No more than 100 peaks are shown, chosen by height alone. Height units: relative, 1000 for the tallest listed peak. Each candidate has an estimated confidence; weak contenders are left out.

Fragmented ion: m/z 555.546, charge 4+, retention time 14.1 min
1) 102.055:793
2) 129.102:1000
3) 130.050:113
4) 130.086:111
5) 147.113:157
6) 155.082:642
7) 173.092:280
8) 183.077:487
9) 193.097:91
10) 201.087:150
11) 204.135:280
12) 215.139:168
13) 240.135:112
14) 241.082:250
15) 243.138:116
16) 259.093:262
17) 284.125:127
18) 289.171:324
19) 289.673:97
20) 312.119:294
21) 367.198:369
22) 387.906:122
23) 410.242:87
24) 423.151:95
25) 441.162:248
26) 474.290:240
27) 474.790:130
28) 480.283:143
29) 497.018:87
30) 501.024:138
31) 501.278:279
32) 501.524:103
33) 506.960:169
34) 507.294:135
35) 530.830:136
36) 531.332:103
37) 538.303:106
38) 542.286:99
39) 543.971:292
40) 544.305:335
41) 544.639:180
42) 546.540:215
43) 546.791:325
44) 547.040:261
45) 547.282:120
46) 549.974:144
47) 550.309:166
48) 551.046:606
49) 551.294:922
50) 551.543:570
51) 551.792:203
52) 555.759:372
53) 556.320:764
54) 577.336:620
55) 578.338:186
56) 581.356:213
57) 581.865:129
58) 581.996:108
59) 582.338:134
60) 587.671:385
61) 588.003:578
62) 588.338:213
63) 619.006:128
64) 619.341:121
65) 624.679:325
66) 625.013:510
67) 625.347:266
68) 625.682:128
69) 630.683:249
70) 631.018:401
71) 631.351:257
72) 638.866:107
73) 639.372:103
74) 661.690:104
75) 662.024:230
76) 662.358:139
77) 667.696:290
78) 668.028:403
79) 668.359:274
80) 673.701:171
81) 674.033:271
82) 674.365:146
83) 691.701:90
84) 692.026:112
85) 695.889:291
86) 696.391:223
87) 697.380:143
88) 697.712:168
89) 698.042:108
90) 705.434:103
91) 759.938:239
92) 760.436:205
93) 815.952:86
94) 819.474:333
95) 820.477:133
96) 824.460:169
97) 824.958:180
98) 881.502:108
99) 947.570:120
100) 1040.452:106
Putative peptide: EAEELEKNDTLKNKPLYGK [99%]
Theoretical neutral mass: 2218.1481 Da | Explained intensity: 64% | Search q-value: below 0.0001 | Order not fixed by the main ion series: none
Marked peaks: a1 = 102.055, y1-18 = 129.102, y1-17 = 130.086, y1 = 147.113, a2 = 173.092, b2-18 = 183.077, b2 = 201.087, y2 = 204.135, internal TL = 215.139, internal EE-18 = 241.082, internal EE = 259.093, y5^2 = 289.171, y5^2 13C = 289.673, b3-18 = 312.119, y3 = 367.198, y10^3 = 387.906, y7^2 = 410.242, b4-18 = 441.162, y8^2 = 474.290, y8^2 13C = 474.790, y4 = 480.283, y13^3 = 506.960, y13^3 13C = 507.294, y9^2 = 530.830, y9^2 13C = 531.332, y14^3 = 549.974, y14^3 13C = 550.309, precursor-18^4 = 551.046, precursor-17^4 = 551.294, precursor-17^4 13C = 551.543, precursor-17^4 13C2 = 551.792, y5 = 577.336, y5 13C = 578.338, y10^2 = 581.356, y15^3 = 587.671, y15^3 13C = 588.003, y15^3 13C2 = 588.338, y16^3 = 630.683, y16^3 13C = 631.018, y16^3 13C2 = 631.351, y11^2 = 638.866, y11^2 13C = 639.372, y17^3 = 673.701, y17^3 13C = 674.033, y17^3 13C2 = 674.365, y12^2 = 695.889, y12^2 13C = 696.391, y18^3 = 697.380, y18^3 13C = 697.712, y18^3 13C2 = 698.042, y6 = 705.434, y13^2 = 759.938, y13^2 13C = 760.436, y7 = 819.474, y7 13C = 820.477, y14^2 = 824.460, y14^2 13C = 824.958, y8 = 947.570, b9-18 = 1040.452

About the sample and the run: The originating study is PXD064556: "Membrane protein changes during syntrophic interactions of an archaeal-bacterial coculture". Organisms in this study: Nitratidesulfovibrio vulgaris str. Hildenborough and Methanococcus maripaludis S2. Conditions of this sample: treatment: monoculture; material: whole cells; medium: CCMA medium, anaerobic, 37 °C; time: stationary phase. The protease used was trypsin. Mass spectrometer: Orbitrap Exploris 480. Fragmentation method: HCD.